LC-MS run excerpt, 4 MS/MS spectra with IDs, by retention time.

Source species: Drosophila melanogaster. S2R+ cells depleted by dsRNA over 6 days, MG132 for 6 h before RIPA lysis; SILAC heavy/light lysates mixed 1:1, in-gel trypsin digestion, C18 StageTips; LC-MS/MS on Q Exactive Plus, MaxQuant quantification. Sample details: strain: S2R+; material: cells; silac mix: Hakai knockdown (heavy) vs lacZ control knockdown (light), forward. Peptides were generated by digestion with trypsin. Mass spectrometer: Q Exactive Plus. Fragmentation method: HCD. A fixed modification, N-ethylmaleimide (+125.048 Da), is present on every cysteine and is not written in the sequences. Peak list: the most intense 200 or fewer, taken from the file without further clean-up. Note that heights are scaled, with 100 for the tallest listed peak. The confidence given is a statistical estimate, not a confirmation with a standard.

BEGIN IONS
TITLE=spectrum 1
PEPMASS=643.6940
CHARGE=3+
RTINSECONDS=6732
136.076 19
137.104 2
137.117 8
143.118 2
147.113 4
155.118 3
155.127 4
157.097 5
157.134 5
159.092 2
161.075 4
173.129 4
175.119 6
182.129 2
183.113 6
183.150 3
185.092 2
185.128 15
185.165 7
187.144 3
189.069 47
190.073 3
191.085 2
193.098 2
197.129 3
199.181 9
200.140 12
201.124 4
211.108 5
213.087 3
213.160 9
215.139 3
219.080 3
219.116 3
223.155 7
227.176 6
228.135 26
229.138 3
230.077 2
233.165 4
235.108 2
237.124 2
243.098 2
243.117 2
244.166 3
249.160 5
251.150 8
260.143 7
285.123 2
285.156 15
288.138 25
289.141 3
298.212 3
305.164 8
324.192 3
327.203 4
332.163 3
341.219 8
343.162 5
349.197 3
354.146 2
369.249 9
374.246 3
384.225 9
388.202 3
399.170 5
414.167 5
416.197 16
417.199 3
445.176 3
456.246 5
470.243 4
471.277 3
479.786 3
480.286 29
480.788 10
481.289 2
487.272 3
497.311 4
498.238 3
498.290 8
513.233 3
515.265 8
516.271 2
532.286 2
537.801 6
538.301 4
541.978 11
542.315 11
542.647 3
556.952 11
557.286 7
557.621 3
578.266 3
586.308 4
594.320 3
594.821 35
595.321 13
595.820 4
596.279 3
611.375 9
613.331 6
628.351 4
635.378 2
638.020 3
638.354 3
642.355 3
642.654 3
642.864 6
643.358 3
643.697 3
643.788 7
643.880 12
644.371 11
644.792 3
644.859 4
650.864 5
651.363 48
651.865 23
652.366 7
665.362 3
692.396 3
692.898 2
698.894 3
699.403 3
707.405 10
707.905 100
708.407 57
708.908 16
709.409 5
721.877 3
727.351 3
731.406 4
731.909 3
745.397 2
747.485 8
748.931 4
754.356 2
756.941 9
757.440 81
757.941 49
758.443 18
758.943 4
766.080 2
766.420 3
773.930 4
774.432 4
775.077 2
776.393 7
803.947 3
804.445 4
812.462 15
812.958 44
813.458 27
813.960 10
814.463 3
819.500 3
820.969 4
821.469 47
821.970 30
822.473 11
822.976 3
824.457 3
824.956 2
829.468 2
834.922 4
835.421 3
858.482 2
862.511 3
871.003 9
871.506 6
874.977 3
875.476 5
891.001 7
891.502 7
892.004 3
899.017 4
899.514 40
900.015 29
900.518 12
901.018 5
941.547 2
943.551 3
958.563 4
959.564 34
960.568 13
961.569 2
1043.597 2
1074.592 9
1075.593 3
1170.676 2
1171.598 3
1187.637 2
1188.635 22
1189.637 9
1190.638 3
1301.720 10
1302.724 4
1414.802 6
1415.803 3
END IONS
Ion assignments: y1 +R(+10) 185.128; y2 +I 298.212; y3 +A 369.249; y4 +E 498.290; y5 +L 611.375; y6 +K(+8) 747.485; y6++ 374.246; y7 +D 862.511; y8 +P 959.564; y8++ 480.286; y9 +D 1074.592; y9++ 537.801; y10 +N 1188.635; y10++ 594.821; y11 +I 1301.720; y11++ 651.363; y12 +L 1414.802; y12++ 707.905; y13++ +V 757.440; y14++ +Q 821.469; y15++ +V 871.003; y16++ +G 899.514; b2 +MG 189.069; b3 +V 288.138; b4 +Q 416.197; b5 +V 515.265; b6 +L 628.351; y8-H2O 941.547; y8-H2O++ 471.277; y10-NH3++ 586.308; y12-H2O++ 698.894; y13-NH3++ 748.931; y14-H2O++ 812.462; y14-NH3++ 812.958; y16-NH3++ 891.001; b4-NH3 399.170; b5-NH3 498.238; a2 161.075; a3 260.143; a4 388.202; a5 487.272; prec-NH3+++ 638.020; internal GV 157.097; internal DP-CO 185.092; internal VL-CO 185.165; internal LI-CO 199.181; internal VQ-CO 200.140; internal DP 213.087; internal VL 213.160; internal LI 227.176; internal VQ 228.135; internal ND 230.077; internal GVQ 285.156; internal VQV 327.203; internal QVL 341.219; internal IND 343.162; internal PDK(+8) 349.197; internal GVQV 384.225; internal LIND 456.246; b2 M+1 190.073; internal VQ M+1 229.138; b3 M+1 289.141; b4 M+1 417.199; y8++ M+1 480.788; y8++ M+2 481.289; b5 M+1 516.271; y9++ M+1 538.301; y10++ M+1 595.321; y10++ M+2 595.820; prec-NH3+++ M+1 638.354; y11++ M+1 651.865; y11++ M+2 652.366; y12++ M+1 708.407; y12++ M+2 708.908; y12++ M+3 709.409; y13++ M+1 757.941; y13++ M+2 758.443; y13++ M+3 758.943; y14-NH3++ M+1 813.458; y14-NH3++ M+2 813.960; y14-NH3++ M+3 814.463; y14++ M+1 821.970; y14++ M+2 822.473; y14++ M+3 822.976; y15++ M+1 871.506; y16-NH3++ M+1 891.502; y16-NH3++ M+2 892.004; y16++ M+1 900.015; y16++ M+2 900.518; y16++ M+3 901.018; y8 M+1 960.568; y8 M+2 961.569; y9 M+1 1075.593; y10 M+1 1189.637; y10 M+2 1190.638; y11 M+1 1302.724; y12 M+1 1415.803
Candidates:
#1 MGVQVLINDPDK(+8)LEAIR(+10) (near certain, 99%)

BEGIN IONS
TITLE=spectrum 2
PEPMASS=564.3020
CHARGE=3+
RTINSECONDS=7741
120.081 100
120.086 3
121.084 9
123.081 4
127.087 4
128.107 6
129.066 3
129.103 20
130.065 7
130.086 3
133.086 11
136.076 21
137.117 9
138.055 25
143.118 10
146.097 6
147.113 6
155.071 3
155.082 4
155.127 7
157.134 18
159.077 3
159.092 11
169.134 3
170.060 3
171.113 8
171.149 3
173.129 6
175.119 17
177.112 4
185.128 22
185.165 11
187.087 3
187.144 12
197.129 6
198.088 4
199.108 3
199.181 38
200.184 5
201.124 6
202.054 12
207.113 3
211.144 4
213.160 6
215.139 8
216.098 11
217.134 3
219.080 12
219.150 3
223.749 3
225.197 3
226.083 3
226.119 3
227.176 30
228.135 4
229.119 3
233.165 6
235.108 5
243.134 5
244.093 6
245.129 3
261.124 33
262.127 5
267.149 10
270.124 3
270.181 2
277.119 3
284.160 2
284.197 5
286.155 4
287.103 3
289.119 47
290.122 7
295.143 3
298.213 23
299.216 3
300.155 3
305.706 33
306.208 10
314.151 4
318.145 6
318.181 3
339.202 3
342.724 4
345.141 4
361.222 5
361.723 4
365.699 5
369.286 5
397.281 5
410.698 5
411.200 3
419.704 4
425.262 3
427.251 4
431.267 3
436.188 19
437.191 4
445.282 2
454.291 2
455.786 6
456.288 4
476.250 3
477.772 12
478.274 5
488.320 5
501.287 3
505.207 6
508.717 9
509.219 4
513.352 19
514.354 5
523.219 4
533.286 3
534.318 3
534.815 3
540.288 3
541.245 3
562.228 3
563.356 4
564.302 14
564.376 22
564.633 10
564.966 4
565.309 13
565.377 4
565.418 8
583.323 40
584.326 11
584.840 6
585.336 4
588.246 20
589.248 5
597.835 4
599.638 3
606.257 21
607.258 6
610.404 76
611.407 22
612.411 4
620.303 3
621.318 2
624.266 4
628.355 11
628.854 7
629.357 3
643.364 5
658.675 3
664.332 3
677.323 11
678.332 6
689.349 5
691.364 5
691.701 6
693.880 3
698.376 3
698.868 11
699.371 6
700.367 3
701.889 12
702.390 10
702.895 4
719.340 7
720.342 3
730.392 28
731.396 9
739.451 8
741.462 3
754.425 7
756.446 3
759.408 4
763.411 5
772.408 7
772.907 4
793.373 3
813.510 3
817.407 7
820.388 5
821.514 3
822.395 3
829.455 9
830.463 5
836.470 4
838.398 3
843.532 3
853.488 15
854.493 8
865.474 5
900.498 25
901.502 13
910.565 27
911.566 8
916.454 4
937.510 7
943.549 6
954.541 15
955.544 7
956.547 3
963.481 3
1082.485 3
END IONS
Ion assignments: y1 +R 175.119; y4 +PLK 513.352; y5 +P 610.404; y5++ 305.706; y6 +E 739.451; y7 +N 853.488; y7++ 427.251; y8 +T 954.541; y8++ 477.772; y9++ +I 534.318; y10++ +T 584.840; y11++ +S 628.355; y12++ +F 701.889; y13++ +D 759.408; b2 +(+26)-FD 289.119; b3 +F 436.188; b4 +S 523.219; b5 +T 624.266; b7 +IT 838.398; y6-H2O++ 361.222; y7-NH3 836.470; y8-NH3 937.510; b4-H2O 505.207; b5-H2O 606.257; b6-H2O 719.340; b7-H2O 820.388; a1 146.097; a2 261.124; prec+++ 564.302; internal TI-CO 187.144; internal TI-H2O 197.129; internal TN-H2O 198.088; internal FS-CO 207.113; internal PL 211.144; internal TI 215.139; internal TN 216.098; internal NE-H2O 226.083; internal FS 235.108; internal NE 244.093; internal TNE 345.141; imm. F 120.081; imm. F M+1 121.084; a2 M+1 262.127; b2 M+1 290.122; y5++ M+1 306.208; y6-H2O++ M+1 361.723; b3 M+1 437.191; y8++ M+1 478.274; y4 M+1 514.354; y9++ M+1 534.815; prec+++ M+1 564.633; prec+++ M+2 564.966; b5-H2O M+1 607.258; y5 M+1 611.407; y5 M+2 612.411; y11++ M+1 628.854; y11++ M+2 629.357; y12++ M+1 702.390; y12++ M+2 702.895; b6-H2O M+1 720.342; y7 M+1 854.493; y8 M+1 955.544; y8 M+2 956.547
Candidates:
#1 (+26)-FDFSTITNEPPLKR (very likely, 85%)
#2 something else (long shot, 15%)

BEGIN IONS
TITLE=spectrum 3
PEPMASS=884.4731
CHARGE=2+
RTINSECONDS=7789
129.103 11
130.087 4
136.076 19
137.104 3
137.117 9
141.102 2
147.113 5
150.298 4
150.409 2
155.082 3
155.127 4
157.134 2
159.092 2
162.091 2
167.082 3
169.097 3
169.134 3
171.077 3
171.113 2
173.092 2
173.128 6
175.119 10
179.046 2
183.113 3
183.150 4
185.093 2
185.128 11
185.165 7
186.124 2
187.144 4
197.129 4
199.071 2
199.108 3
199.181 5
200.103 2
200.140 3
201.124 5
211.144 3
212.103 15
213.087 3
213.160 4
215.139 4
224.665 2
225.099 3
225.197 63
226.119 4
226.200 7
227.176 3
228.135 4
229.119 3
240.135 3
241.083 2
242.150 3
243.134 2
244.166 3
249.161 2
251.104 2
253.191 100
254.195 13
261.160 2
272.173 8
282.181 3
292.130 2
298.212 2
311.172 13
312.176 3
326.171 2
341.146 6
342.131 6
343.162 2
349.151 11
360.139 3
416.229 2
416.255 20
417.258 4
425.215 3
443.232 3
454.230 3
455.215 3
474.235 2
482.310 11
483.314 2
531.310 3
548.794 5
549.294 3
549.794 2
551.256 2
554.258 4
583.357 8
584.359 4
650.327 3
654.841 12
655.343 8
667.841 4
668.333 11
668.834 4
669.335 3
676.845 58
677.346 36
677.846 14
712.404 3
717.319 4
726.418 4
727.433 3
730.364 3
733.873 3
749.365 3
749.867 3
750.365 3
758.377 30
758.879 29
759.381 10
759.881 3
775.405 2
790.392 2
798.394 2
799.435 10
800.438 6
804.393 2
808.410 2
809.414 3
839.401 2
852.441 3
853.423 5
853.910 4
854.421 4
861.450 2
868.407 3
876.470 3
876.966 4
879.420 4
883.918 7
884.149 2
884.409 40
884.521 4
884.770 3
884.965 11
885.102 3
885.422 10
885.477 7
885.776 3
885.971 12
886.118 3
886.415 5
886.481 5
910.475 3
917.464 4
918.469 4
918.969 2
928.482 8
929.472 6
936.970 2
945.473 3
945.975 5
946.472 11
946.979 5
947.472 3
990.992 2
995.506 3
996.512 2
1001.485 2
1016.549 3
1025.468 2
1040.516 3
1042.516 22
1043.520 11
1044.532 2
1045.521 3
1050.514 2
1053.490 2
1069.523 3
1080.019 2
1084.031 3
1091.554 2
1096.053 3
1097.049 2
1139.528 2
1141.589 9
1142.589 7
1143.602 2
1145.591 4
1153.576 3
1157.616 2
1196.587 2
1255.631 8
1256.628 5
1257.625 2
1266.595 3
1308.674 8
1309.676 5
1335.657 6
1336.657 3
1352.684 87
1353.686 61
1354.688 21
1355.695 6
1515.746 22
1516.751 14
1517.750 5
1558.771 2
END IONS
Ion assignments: y1 +R 175.119; y2 +P 272.173; y4 +PL 482.310; y5 +T 583.357; y6 +E 712.404; y7 +S 799.435; y8 +E 928.482; y9 +N 1042.516; y10 +V 1141.589; y11 +N 1255.631; y12 +P 1352.684; y12++ 676.845; y13 +Y 1515.746; y13++ 758.377; b2 +(+26)-LL 253.191; b3 +Y 416.255; b6 +PNV 726.418; y12-NH3 1335.657; y12-H2O++ 667.841; y12-NH3++ 668.333; y13-H2O++ 749.365; a2 225.197; internal TP-CO 171.113; internal PL-CO 183.150; internal TP 199.108; internal PL 211.144; internal PN 212.103; internal PNV 311.172; internal VNE 343.162; internal PNVN 425.215; internal YPNV 474.235; internal PNVNE 554.258; imm. Y 136.076; a2 M+1 226.200; b2 M+1 254.195; internal PNV M+1 312.176; b3 M+1 417.258; y4 M+1 483.314; y5 M+1 584.359; y12-NH3++ M+1 668.834; y12-NH3++ M+2 669.335; y12++ M+1 677.346; y12++ M+2 677.846; y13-H2O++ M+1 749.867; y13-H2O++ M+2 750.365; y13++ M+1 758.879; y13++ M+2 759.381; y13++ M+3 759.881; y7 M+1 800.438; y9 M+1 1043.520; y9 M+2 1044.532; y10 M+1 1142.589; y10 M+2 1143.602; y11 M+1 1256.628; y11 M+2 1257.625; y12-NH3 M+1 1336.657; y12 M+1 1353.686; y12 M+2 1354.688; y12 M+3 1355.695; y13 M+1 1516.751; y13 M+2 1517.750
Candidates:
#1 (+26)-LLYPNVNESETPLPR (very likely, 85%)
#2 something else (long shot, 15%)

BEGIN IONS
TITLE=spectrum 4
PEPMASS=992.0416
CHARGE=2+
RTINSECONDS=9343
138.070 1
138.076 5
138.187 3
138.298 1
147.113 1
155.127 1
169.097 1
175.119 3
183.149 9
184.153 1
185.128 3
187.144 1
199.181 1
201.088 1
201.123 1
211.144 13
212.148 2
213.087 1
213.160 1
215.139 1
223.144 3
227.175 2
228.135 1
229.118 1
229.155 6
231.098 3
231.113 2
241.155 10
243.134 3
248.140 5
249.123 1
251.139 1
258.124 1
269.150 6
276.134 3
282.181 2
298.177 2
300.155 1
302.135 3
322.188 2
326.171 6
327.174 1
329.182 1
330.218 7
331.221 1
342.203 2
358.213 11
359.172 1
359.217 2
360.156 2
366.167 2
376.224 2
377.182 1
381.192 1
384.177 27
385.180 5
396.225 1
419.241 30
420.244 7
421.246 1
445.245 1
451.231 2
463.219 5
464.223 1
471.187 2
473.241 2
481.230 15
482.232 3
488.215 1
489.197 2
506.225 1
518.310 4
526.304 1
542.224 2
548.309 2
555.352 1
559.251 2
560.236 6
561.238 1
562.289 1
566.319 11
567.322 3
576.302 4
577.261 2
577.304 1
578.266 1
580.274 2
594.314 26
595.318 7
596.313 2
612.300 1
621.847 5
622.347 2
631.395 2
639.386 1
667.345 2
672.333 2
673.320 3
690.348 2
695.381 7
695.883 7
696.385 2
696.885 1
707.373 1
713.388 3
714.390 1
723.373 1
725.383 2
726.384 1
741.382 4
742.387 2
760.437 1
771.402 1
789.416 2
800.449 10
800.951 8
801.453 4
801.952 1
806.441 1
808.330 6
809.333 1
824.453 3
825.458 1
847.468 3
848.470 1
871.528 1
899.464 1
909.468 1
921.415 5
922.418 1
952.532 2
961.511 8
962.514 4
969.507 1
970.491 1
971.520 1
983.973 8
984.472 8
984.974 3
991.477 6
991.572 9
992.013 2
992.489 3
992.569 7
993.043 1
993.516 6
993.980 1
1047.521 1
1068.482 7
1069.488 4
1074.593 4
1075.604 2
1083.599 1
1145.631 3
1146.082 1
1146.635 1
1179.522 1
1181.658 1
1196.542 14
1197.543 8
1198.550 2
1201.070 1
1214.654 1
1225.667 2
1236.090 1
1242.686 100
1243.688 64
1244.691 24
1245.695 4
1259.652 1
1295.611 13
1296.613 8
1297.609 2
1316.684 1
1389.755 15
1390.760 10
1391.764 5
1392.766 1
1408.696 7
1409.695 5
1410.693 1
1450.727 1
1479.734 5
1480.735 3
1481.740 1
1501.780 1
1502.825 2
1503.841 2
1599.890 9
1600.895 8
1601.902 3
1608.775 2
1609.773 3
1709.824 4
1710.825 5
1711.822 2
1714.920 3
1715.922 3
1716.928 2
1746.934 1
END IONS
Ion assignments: y1 +R 175.119; y2 +F 322.188; y3 +P 419.241; y4 +V 518.310; y5 +L 631.395; y6 +E 760.437; y7 +S 847.468; y8 +N 961.511; y9 +I 1074.593; y10 +A 1145.631; y11 +P 1242.686; y11++ 621.847; y12 +F 1389.755; y12++ 695.381; y13 +L 1502.825; y14 +P 1599.890; y14++ 800.449; y15 +D 1714.920; b2 +(+26)-EL 269.150; b3 +D 384.177; b4 +P 481.230; b5 +L 594.314; b6 +F 741.382; b8 +PA 909.468; y11-NH3 1225.667; b2-H2O 251.139; b3-H2O 366.167; b4-H2O 463.219; b5-H2O 576.302; b6-H2O 723.373; a2 241.155; a5 566.319; a6 713.388; internal PA 169.097; internal PL-CO 183.149; internal AI 185.128; internal LD-CO 201.123; internal PL 211.144; internal DP 213.087; internal LV 213.160; internal EL-CO 215.139; internal IN 228.135; internal LD 229.118; internal EL 243.134; internal PAI 282.181; internal LDP 326.171; internal ELV 342.203; internal PLF 358.213; internal PAIN 396.225; internal DPLF 473.241; internal PLFPA 526.304; internal PAINSE 612.300; internal PLFPAI 639.386; internal PL-CO M+1 184.153; internal PL M+1 212.148; internal LDP M+1 327.174; internal PLF M+1 359.217; b3 M+1 385.180; y3 M+1 420.244; y3 M+2 421.246; b4-H2O M+1 464.223; b4 M+1 482.232; a5 M+1 567.322; b5-H2O M+1 577.304; b5 M+1 595.318; y11++ M+1 622.347; y12++ M+1 695.883; y12++ M+2 696.385; y12++ M+3 696.885; a6 M+1 714.390; b6 M+1 742.387; y14++ M+1 800.951; y14++ M+2 801.453; y14++ M+3 801.952; y7 M+1 848.470; y8 M+1 962.514; y9 M+1 1075.604; y10 M+1 1146.635; y11 M+1 1243.688; y11 M+2 1244.691; y11 M+3 1245.695; y12 M+1 1390.760; y12 M+2 1391.764; y12 M+3 1392.766; y13 M+1 1503.841; y14 M+1 1600.895; y14 M+2 1601.902; y15 M+1 1715.922; y15 M+2 1716.928
Candidates:
#1 (+26)-ELDPLFPAINSELVPFR (very likely, 85%)
#2 something else (long shot, 15%)